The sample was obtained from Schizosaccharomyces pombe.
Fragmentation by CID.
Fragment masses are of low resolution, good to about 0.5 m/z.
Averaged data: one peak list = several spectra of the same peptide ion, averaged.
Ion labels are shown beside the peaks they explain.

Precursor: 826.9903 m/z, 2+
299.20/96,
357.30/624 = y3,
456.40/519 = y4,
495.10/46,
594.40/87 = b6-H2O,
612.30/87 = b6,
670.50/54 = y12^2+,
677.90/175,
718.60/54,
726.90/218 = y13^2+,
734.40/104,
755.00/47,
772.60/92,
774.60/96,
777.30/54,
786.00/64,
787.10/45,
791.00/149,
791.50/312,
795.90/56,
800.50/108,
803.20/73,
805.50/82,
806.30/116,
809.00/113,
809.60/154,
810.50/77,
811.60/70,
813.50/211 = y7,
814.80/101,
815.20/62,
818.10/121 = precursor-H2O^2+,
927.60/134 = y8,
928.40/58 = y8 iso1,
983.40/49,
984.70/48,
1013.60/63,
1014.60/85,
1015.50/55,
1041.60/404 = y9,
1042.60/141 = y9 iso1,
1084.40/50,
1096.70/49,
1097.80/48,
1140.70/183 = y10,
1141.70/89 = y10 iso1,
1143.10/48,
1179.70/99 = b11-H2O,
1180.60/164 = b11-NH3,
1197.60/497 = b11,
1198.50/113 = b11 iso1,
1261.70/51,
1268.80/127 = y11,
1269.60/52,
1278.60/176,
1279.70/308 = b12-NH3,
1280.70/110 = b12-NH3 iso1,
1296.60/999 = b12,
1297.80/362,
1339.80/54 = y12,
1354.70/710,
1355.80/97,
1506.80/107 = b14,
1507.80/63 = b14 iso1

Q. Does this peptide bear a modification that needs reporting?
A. None to report.

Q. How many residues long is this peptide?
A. The peptide is 15 residues long.

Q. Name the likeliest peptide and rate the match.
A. TVLAQVNNPFIVPLK
Probability: 0.99

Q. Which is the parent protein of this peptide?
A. Serine/threonine-protein kinase gad8 (gad8, Q9P7J8), residues 280 to 294.